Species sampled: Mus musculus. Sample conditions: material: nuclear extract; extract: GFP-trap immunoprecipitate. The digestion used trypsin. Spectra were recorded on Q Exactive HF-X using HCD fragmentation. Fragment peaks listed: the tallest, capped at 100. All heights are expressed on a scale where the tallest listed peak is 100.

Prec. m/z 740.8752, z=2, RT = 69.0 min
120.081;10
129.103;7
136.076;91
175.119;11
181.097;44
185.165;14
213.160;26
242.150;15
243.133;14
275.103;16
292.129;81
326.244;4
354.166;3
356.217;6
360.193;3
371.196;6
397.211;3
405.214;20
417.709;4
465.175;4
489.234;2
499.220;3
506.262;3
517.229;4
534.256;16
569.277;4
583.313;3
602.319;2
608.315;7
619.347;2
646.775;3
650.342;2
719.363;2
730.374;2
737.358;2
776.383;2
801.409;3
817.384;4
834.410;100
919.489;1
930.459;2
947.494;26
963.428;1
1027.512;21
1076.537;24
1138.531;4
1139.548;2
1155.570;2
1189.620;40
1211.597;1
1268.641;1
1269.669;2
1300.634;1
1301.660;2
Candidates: {"YQLEIPENFATR": "firm"}
Modified residues: none | Chemical formula: C67H101N17O21 | Theoretical neutral mass: 1479.7358 Da | Precursor mass error: +0.0 ppm | Share of listed intensity explained: 74% | Source protein: DNA mismatch repair protein Msh6 (Msh6, P54276) | Taxon: Mus musculus | Observed mass: 1479.736 Da
Fragment ions: 120.08: Imm-F; 136.08: Imm-Y; 175.12: y1; 242.15: int(QL); 243.13: int(LE); 275.10: b2-17; 292.13: b2; 356.22: int(LEI); 371.20: int(QLE); 405.21: b3; 417.71: y7^2; 506.26: a4; 517.23: b4-17; 534.26: b4; 608.32: y5; 650.34: y11-18^2; 737.36: y6; 817.38: y7-17; 834.41: y7; 947.49: y8; 1076.54: y9; 1189.62: y10
Likely interfering peptide: VLIQPEAFSVYSK, charge 2, m/z 740.91; its peaks: 213.16: b2; 326.24: b3; 397.21: y3; 583.31: y5; 730.37: y6; 801.41: y7; 930.46: y8; 1027.51: y9; 1155.57: y10